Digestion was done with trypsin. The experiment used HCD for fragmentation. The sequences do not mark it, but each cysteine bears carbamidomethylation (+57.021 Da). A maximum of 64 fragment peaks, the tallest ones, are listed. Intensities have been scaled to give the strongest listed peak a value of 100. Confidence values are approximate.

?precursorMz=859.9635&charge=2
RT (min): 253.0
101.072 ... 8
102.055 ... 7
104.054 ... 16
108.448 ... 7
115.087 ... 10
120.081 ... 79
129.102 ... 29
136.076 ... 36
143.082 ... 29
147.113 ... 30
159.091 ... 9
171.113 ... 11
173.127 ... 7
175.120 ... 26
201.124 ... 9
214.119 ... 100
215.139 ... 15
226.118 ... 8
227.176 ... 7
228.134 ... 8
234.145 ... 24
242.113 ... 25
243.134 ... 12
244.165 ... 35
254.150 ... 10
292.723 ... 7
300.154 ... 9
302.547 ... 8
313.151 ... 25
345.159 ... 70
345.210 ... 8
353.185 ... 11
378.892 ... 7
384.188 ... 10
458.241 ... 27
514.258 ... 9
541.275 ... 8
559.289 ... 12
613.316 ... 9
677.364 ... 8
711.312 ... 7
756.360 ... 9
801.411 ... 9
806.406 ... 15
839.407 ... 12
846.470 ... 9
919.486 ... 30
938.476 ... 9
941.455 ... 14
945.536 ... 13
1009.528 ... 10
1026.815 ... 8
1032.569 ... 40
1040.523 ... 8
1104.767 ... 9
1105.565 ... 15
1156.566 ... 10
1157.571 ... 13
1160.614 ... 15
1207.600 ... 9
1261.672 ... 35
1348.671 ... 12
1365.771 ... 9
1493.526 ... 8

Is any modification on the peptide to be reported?
Yes, the following: carbamylation on the N-terminus.

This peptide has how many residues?
Length: 15 residues.

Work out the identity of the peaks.
147.113 y1, 244.165 y2, 345.210 y3, 677.364 y6, 806.406 y7, 919.486 y8, 1032.569 y9, 1160.614 y10, 1261.672 y11, 143.082 b1, 214.119 b2, 345.159 b3, 458.241 b4, 559.289 b5, 129.102 y1-18, 541.275 b5-18, 115.087 a1, 215.139 LT internal, 227.176 IL internal, 243.134 LE internal, 384.188 GQTP internal, 101.072 immonium Q, 102.055 immonium E, 104.054 immonium M, 120.081 immonium F

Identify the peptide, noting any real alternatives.
(+43.01)-VAMLTQILEFGQTPK
Est. probability: 0.99